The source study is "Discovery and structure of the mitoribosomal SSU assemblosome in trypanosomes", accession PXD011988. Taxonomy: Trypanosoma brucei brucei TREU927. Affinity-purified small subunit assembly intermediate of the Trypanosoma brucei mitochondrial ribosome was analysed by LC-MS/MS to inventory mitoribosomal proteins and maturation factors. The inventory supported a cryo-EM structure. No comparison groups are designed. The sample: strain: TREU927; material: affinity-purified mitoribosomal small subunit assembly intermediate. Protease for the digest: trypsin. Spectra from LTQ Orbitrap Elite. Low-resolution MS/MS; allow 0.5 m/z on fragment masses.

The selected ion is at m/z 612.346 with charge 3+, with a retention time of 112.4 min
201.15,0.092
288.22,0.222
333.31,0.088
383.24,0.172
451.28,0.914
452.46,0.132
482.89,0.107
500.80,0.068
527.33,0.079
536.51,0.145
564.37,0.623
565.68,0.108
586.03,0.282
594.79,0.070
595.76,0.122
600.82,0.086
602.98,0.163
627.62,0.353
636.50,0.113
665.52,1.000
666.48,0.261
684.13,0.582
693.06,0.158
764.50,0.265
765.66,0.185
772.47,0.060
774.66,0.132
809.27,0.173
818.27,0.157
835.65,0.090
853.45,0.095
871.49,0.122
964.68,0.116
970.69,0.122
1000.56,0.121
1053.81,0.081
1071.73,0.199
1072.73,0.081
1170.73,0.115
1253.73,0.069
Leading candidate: SLSLEELVEAVTLYLR (0.99)
Elemental formula: C83H139N19O27
Calculated monoisotopic mass: 1834.0088 Da
Intensity explained: 85%
Cleavages seen: 8 of 15
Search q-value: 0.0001
Residues whose order the peaks leave open: S1-L2, S3-L7, Y14-R16
Identified fragments: {"b2": 201.15, "y2 or b3": 288.22, "y5²⁺": 333.31, "b4-H2O": 383.24, "y3": 451.28, "y3 13C": 452.46, "y8²⁺": 482.89, "b9²⁺": 500.80, "b10-H2O²⁺": 527.33, "b10²⁺": 536.51, "y4": 564.37, "b11²⁺": 586.03, "b12-H2O²⁺": 627.62, "b12²⁺": 636.50, "y5": 665.52, "y5 13C": 666.48, "b13-H2O²⁺": 684.13, "b13²⁺": 693.06, "y6": 764.50, "b7": 772.47, "y13²⁺ or b14²⁺": 774.66, "y14²⁺": 818.27, "y7": 835.65, "b8": 871.49, "y8": 964.68, "b9": 1000.56, "b10": 1071.73, "b10 13C": 1072.73, "b11": 1170.73, "b12-H2O": 1253.73}